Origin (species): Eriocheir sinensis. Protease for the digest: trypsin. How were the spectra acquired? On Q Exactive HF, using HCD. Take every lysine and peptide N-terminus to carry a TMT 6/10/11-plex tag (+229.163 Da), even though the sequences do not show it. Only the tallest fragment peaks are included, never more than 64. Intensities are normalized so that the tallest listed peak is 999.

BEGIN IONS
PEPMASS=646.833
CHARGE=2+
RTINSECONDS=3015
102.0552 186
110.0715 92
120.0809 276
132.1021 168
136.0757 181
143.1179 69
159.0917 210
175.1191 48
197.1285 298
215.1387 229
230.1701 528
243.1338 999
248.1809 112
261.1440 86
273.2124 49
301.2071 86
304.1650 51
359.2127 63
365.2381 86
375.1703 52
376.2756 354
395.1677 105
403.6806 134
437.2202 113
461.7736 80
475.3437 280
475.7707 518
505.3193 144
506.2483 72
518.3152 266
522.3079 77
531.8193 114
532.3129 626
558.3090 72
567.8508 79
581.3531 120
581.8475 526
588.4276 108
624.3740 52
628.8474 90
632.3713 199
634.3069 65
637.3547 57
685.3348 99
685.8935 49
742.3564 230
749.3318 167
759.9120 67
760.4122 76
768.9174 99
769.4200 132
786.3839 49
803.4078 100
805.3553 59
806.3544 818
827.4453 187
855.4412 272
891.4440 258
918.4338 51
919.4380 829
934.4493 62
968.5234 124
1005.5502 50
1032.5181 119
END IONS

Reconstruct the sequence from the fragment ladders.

The precursor ion at m/z 646.833 carries charge 2+, so its neutral mass is 1291.651 Da.

y series | from C-terminus | start H2O + H+ (19.018):
y1 132.1021: +113.0843 = L/I
y2 261.1440: +129.0419 = E
y 934.4493: +673.3053 = an unassigned stretch
Gap between the last y ion and the whole peptide (MH+): 358.21 = E with the terminal +229.16

b series (read from the N-terminus; start 1.007, a proton):
b1 359.2127: +358.2054 = E with the terminal +229.16
b2 506.2483: +147.0356 = M(+15.99)
b3 634.3069: +128.0586 = Q
b4 749.3318: +115.0249 = D
b5 806.3544: +57.0226 = G
b6 919.4380: +113.0836 = L/I
b7 1032.5181: +113.0801 = L/I
From the final b ion to the full peptide (MH+, water subtracted): 242.13 = maybe E + L/I; order not shown

This spectrum was matched to EM(+15.99)QDGILEL, which has a computed mass of 1291.653 Da. The ladders do not distinguish L from I.

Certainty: high, 99%
Marked peaks:
102.0552: imm E
132.1021: y1
230.1701: intact tag
243.1338: y2-H2O
261.1440: y2
359.2127: b1
506.2483: b2
634.3069: b3
685.3348: b4-CH4SO
742.3564: b5-CH4SO
749.3318: b4
806.3544: b5
855.4412: b6-CH4SO
891.4440: a6
919.4380: b6
934.4493: y8
968.5234: b7-CH4SO
1032.5181: b7